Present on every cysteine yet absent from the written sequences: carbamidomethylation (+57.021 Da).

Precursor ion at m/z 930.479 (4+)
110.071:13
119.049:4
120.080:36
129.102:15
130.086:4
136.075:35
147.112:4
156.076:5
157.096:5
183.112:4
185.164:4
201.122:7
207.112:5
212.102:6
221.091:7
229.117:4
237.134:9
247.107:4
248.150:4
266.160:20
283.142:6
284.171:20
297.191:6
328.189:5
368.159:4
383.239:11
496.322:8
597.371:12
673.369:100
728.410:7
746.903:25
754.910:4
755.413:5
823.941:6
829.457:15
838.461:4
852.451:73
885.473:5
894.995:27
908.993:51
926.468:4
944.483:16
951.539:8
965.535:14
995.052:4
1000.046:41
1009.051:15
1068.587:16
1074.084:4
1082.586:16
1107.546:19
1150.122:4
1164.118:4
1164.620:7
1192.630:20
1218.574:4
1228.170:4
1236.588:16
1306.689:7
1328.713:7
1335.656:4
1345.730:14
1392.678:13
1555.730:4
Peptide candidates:
#1 AGPFRRLGVYIDFPGGILSFYGVEYDTMTLVHK (99%)
Formula: C175H260N42O46S; Calculated mass: 3717.9018 Da; Bonds covered: 20 of 32; Taxon: Homo sapiens
Assigned peaks: 110.071 is imm H, 120.080 is imm F, 129.102 is y1-H2O, 130.086 is y1-NH3, 136.075 is imm Y, 147.112 is y1, 157.096 is int(GV), 183.112 is int(LS-H2O), 201.122 is int(LS), 212.102 is int(PGG), 221.091 is int(YG), 229.117 is int(ID), 237.134 is int(VH), 266.160 is y2-H2O, 284.171 is y2, 368.159 is int(FYG), 383.239 is y3, 496.322 is y4, 597.371 is y5, 673.369 is b12(2+), 728.410 is y6, 746.903 is b13(2+), 823.941 is b15(2+), 829.457 is y7, 838.461 is b8-NH3, 852.451 is b16(2+), 908.993 is b17(2+), 926.468 is y8-H2O, 944.483 is y8, 965.535 is b18(2+), 1000.046 is b19-H2O(2+), 1009.051 is b19(2+), 1082.586 is b20(2+), 1107.546 is y9, 1164.118 is b21(2+), 1164.620 is b21(2+)+i, 1192.630 is b22(2+), 1218.574 is y10-H2O, 1236.588 is y10, 1306.689 is b24(2+), 1328.713 is b12-NH3, 1335.656 is y11, 1345.730 is b12, 1392.678 is y12, 1555.730 is y13

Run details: Sample origin: Homo sapiens. The proteins underwent trypsin digestion. Fragmentation technique: HCD.